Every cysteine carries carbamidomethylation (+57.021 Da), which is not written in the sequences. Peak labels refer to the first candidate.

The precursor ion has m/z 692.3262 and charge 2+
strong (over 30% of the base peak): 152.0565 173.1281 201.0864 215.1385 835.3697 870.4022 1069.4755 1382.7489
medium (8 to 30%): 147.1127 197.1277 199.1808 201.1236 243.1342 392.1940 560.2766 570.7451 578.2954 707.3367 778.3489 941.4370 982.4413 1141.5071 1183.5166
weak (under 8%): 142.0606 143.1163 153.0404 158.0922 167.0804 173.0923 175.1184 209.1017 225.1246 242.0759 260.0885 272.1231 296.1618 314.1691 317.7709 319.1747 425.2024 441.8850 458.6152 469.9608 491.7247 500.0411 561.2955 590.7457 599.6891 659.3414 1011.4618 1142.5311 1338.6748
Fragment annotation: 147.1127 y1 +K, 392.1940 y3 +NM, 578.2954 y5 +SV, 707.3367 y6 +E, 870.4022 y7 +Y, 941.4370 y8 +A, 1141.5071 y10 +AE, 243.1342 b2 +EL, 314.1691 b3 +A, 560.2766 y5-H2O, 225.1246 b2-H2O, 296.1618 b3-H2O, 425.2024 b4-H2O, 215.1385 a2, 272.1231 internal AEA
Candidates:
  ELAEAYESVNMK 0.99
Mods: none; Calculated mass: 1382.6388 Da; Share of listed intensity explained: 32%; Bonds covered: 8 of 11; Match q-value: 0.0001; Protein match: RNA cytidine acetyltransferase (nath-10, O01757); Residues: 990-1001; Taxon: Caenorhabditis elegans; Neutral mass: 1382.638 Da

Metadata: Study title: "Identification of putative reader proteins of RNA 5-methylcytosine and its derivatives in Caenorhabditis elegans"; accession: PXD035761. Species sampled: Caenorhabditis elegans. Sample details: material: whole worm lysate, RNA bait pulldown; time: gravid adult; medium: NGM plates with E. coli HB101. Proteolytic enzyme: trypsin. Data were collected on Q Exactive. Fragments with a clear isotope pattern were recalculated as singly charged ions.